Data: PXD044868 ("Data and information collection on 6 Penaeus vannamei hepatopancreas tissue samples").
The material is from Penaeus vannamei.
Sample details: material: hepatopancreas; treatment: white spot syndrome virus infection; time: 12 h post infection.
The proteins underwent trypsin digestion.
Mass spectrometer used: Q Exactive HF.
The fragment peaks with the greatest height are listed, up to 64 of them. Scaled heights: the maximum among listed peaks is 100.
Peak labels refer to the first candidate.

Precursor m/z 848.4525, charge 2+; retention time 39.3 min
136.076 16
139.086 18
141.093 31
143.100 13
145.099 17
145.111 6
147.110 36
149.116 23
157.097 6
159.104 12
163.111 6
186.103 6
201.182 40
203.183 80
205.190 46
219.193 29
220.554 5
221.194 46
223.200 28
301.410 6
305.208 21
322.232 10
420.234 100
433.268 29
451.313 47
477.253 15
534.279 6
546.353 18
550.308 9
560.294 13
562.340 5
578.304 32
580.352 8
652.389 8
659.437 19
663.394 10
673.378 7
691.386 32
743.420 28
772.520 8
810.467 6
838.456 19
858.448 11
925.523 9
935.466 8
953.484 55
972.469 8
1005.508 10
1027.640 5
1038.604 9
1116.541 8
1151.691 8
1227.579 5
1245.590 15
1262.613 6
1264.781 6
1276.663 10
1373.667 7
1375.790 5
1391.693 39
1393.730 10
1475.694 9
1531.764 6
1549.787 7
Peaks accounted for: 451.313 y(1) | 580.352 y(2) | 743.420 y(3) | 858.448 y(4) | 1005.508 y(5) | 1276.663 y(8) | 420.234 b(1) | 477.253 b(2) | 578.304 b(3) | 691.386 b(4) | 838.456 b(5) | 953.484 b(6) | 1116.541 b(7) | 1245.590 b(8) | 562.340 y(2)-H2O | 560.294 b(3)-H2O | 673.378 b(4)-H2O | 935.466 b(6)-H2O | 1227.579 b(8)-H2O | 550.308 a(3) | 663.394 a(4) | 136.076 imm. Y | 305.208 cleaved tag
Top hit: [iTRAQ8plex]-DGTLFDYEK[iTRAQ8plex]
Assignment confidence: 0.99
Alternative assignments: none in contention
PTMs: an iTRAQ 8-plex tag on the N-terminus and an iTRAQ 8-plex tag on K9 | Chemical formula: C63[13C]14H118N16[15N]2O24 | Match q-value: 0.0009 | Protein: Putative cadherin-23 (C7M84_001322, A0A423TU43) | Measured neutral mass: 1694.890 Da | Order taken from the database: none